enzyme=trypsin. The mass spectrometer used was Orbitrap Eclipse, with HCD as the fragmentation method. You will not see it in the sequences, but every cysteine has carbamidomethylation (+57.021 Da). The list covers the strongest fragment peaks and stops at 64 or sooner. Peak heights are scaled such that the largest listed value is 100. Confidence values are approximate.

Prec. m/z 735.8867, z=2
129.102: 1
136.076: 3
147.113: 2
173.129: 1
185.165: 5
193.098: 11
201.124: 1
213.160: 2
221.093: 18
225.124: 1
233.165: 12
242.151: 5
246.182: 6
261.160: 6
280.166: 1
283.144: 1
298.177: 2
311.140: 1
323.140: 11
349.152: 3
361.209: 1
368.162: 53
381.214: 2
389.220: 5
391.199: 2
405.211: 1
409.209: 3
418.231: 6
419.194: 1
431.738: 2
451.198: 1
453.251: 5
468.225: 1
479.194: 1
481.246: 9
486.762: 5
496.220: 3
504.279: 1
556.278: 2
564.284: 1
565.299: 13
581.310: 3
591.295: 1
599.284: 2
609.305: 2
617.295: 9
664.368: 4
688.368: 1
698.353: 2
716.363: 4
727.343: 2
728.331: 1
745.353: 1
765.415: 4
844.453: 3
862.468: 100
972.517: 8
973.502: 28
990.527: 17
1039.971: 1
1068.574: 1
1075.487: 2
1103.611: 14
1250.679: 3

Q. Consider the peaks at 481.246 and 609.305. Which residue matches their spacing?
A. The match is glutamine (Q): gap 128.059, residue mass 128.059.

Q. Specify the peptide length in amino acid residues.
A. It contains 13 residues.

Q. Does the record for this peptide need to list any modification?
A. No, none to report.

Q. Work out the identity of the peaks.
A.
147.113 y1 +K
246.182 y2 +V
361.209 y3 +D
418.231 y4 +G
565.299 y5 +F
664.368 y6 +V
765.415 y7 +T
862.468 y8 +P
431.738 y8++
990.527 y9 +Q
1103.611 y10 +I
1250.679 y11 +F
221.093 b2 +GY
368.162 b3 +F
481.246 b4 +I
609.305 b5 +Q
129.102 y1-H2O
844.453 y8-H2O
972.517 y9-H2O
973.502 y9-NH3
486.762 y9-H2O++
591.295 b5-H2O
193.098 a2
453.251 a4
581.310 a5
173.129 int TV-CO
201.124 int TV
233.165 int FI-CO
242.151 int IQ
261.160 int FI
280.166 int PTV-H2O
283.144 int YF-CO
298.177 int PTV
311.140 int YF
389.220 int FIQ
419.194 int VFGD
136.076 Y immonium

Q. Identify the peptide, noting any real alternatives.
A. GYFIQPTVFGDVK
Estimated confidence: 99%
Probable co-eluting peptide: VLDGMTVVHSIELQATDDHDRPFTDCTIVNSGK (5+), giving b2 213.160, y4 405.211, y5 504.279, b6 617.295, b7 716.363